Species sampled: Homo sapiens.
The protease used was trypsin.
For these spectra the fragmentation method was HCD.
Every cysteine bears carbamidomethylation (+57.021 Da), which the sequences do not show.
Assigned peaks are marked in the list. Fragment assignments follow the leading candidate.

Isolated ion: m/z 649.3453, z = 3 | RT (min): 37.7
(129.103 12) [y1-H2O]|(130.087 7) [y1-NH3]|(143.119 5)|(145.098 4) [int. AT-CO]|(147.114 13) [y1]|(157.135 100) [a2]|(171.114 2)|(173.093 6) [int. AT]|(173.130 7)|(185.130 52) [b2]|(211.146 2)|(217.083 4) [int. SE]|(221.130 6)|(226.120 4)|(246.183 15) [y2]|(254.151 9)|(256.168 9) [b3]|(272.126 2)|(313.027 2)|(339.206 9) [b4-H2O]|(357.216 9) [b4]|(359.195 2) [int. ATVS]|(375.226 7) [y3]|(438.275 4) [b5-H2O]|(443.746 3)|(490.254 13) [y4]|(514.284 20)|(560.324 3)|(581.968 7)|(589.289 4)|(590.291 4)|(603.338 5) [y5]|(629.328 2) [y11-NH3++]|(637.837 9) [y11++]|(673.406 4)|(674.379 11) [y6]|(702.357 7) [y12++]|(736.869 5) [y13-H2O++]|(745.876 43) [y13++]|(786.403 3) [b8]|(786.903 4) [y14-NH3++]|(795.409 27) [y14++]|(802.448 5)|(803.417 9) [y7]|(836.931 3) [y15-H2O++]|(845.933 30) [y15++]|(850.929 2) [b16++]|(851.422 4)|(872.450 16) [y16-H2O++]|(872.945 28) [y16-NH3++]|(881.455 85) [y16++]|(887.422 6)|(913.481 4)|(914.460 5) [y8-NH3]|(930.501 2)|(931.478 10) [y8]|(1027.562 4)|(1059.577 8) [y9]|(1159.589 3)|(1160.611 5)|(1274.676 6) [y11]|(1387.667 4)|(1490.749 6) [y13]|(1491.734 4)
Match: AIATVSENTKQEAIDEVK 99%
Modified residues: none
Elemental formula: C82H140N22O32
Precursor error: +7.0 ppm
Matched intensity: 82%
Bonds covered: 16 of 17
Protein match: Rab GTPase-binding effector protein 1 (RABEP1, Q15276)
Location: 90-107
Species: Homo sapiens
Observed mass: 1945.014 Da
Residues the ladder does not order: A1-I2